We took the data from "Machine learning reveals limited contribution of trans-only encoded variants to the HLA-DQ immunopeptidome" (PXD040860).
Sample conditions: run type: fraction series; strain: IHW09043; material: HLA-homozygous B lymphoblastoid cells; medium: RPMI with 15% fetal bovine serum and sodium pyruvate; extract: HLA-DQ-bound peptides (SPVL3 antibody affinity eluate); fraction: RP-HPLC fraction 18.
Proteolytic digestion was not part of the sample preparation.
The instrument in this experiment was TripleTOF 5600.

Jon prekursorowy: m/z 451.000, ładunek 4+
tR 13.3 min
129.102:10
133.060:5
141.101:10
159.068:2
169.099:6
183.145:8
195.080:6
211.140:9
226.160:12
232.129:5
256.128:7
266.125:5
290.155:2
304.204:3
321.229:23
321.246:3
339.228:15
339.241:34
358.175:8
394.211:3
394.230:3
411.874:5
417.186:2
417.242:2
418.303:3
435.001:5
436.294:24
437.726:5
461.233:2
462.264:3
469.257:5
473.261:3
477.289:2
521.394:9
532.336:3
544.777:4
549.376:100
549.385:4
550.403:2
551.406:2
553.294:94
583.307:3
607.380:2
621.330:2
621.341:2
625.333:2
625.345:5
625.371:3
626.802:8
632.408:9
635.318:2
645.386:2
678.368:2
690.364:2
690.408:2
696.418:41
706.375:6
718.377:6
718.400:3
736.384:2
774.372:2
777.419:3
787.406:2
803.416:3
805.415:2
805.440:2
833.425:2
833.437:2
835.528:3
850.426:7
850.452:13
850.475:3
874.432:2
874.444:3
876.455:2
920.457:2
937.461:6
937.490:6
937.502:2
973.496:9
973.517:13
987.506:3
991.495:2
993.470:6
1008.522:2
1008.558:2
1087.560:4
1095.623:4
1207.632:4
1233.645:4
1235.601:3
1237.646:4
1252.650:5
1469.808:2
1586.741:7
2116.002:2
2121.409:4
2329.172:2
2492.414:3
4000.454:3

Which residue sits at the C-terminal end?
Residue: asparagine (N).

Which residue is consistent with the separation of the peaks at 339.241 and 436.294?
Gap: 97.053 | Match: proline (P) | Residue mass: 97.053

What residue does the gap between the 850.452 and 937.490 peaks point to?
The match is serine (S): gap 87.038, residue mass 87.032.

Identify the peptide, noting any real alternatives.
KPIPIM[Oxidation]PASPQKGHAVN
Reliability: 99%

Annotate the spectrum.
[(133.060, "y1+"), (141.101, "int. PA-CO"), (169.099, "int. PA"), (232.129, "y2+"), (256.128, "int. PAS"), (266.125, "int. GHA"), (321.229, "b3-H2O+"), (339.241, "b3+"), (435.001, "precursor-CH4SO++++"), (436.294, "b4+"), (544.777, "y11-NH3++"), (549.376, "b5+"), (553.294, "y11++"), (625.345, "y6+"), (626.802, "y12++"), (696.418, "b6+"), (736.384, "y7-NH3+"), (833.425, "y8-NH3+"), (850.452, "y8+"), (920.457, "y9-NH3+"), (937.490, "y9+"), (991.495, "y10-NH3+"), (1008.522, "y10+"), (1087.560, "y11-H2O+"), (1235.601, "y12-NH3+")]